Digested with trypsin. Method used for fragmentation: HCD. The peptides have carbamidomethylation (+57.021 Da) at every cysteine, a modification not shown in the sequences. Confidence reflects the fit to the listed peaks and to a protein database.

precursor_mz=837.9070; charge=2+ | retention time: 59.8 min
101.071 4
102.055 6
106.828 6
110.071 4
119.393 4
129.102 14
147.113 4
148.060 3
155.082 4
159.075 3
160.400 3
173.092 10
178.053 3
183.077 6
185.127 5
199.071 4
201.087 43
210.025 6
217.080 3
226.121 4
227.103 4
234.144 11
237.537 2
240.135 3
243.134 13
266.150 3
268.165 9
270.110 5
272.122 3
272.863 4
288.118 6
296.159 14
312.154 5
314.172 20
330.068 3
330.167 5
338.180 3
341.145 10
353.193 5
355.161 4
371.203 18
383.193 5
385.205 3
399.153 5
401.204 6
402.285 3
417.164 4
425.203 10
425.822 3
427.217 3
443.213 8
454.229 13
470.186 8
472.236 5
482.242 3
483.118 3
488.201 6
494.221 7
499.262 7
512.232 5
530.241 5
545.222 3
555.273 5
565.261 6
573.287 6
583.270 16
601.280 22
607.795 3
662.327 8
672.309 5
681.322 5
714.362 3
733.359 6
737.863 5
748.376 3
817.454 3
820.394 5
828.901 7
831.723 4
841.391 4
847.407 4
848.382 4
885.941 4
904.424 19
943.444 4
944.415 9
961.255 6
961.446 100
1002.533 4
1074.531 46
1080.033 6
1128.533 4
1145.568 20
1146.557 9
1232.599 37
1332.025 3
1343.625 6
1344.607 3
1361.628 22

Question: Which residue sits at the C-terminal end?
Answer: Lysine, symbol K.

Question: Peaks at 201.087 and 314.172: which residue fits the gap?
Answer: Peak-to-peak difference 113.085; matches leucine or isoleucine (L/I), residue mass 113.084.

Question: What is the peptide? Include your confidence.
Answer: EAIESAIGGNAYQHSK (99%)

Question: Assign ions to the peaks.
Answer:
  961.45 y9
  1074.53 y10
  201.09 b2
  1232.60 y12
  601.28 b6
  1361.63 y13
  314.17 b3
  1145.57 y11
  904.42 y8
  371.20 y3
  583.27 b6-H2O
  129.10 y1-H2O
  296.16 b3-H2O
  243.13 int(IE)
  234.14 y2
  425.20 b4-H2O
  173.09 a2
  944.42 y9-NH3
  662.33 y5
  443.21 b4
  828.90 precursor-H2O++
  499.26 y4
  183.08 b2-H2O
  288.12 int(ESA)
  1343.63 y13-H2O
  102.06 a1
  733.36 y6
  573.29 y11++
  401.20 int(AIES)
  330.17 int(IES)
  681.32 y13++
  512.23 b5-H2O
  185.13 int(AI)
  270.11 int(ESA-H2O)
  353.19 y3-H2O
  737.86 y14++
  530.24 b5
  312.15 int(IES-H2O)
  147.11 y1
  110.07 imm H
  943.44 y9-H2O
  199.07 int(ES-H2O)
  847.41 y7
  1128.53 y11-NH3
  101.07 imm Q
  1344.61 y13-NH3
  607.80 y12-H2O++
  217.08 int(ES)
  714.36 b7
  159.08 int(SA)

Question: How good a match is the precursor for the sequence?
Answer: Since the calculated m/z is 837.9077, the error works out to -0.9 ppm.

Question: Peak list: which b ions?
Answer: b2, b3, b4, b5, b6 and b7.